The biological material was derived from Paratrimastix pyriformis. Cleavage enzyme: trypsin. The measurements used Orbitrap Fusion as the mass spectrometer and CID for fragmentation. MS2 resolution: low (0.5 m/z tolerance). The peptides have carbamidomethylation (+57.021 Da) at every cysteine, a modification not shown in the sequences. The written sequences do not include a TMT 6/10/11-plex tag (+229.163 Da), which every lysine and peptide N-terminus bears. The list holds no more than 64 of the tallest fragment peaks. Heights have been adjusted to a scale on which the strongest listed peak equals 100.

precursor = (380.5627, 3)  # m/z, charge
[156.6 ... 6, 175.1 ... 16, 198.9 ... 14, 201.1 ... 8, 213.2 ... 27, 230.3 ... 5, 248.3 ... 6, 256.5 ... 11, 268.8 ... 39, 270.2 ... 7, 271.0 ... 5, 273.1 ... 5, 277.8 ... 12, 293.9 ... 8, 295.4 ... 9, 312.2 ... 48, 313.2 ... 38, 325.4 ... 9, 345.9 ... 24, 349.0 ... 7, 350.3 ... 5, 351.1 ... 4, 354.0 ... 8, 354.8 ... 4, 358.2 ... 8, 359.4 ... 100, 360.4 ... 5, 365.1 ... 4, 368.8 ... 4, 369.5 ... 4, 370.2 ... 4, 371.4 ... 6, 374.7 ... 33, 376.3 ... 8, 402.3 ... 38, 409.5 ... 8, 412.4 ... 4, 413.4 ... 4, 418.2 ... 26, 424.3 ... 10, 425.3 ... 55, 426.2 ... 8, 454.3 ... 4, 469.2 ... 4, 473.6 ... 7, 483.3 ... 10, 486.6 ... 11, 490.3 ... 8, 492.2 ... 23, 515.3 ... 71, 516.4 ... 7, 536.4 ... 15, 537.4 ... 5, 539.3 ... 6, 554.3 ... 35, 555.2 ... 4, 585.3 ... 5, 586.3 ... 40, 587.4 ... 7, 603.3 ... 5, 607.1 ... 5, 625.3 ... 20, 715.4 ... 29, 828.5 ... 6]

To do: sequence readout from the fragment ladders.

Neutral precursor mass: 1138.666 Da, from m/z 380.5627 at charge 3+.

y-ion ladder, read starting at the C-terminus, from H2O plus a proton (19.018):
y1 175.1: +156.1 = R
y2 312.2: +137.1 = H
y3 425.3: +113.1 = L/I
y4 554.3: +129.0 = E
y5 625.3: +71.0 = A
End of the y ladder to MH+: 514.4 = a gap that may be E + R, or V + W, after taking off the terminal +229.16 (this step gives no order)

b series read N-terminus first; origin at a proton (1.007):
b2 402.3: +401.3 = a gap that may be A + T, or D + G, after taking off the terminal +229.16 (this step gives no order)
b3 515.3: +113.0 = L/I
b4 586.3: +71.0 = A
b5 715.4: +129.1 = E
b6 828.5: +113.1 = L/I
Remaining mass between the last b ion and MH+ - H2O: 293.2 = a gap that may be H + R (this step gives no order)

These singly charged ions give only part of the sequence: (401.3 Da)LAELHR. L stands for leucine or isoleucine, which have the same mass.

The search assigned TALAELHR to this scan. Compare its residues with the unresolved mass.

[+229.1629]-TA accounts for the 401.3 gap (calc. 401.248).
Total: 1138.666 Da calculated, 1138.666 Da from the precursor.

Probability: 99%
Matched peaks:
- y2++, 156.6
- y1, 175.1
- y3++, 213.2
- y4-H2O++, 268.8
- y4++, 277.8
- y2, 312.2
- b5++, 358.2
- precursor-H2O+++, 374.7
- b2, 402.3
- y3, 425.3
- y3 M+1, 426.2
- b7++, 483.3
- b3, 515.3
- b3 M+1, 516.4
- y4, 554.3
- y4 M+1, 555.2
- b4, 586.3
- b4 M+1, 587.4
- y5, 625.3
- b5, 715.4
- b6, 828.5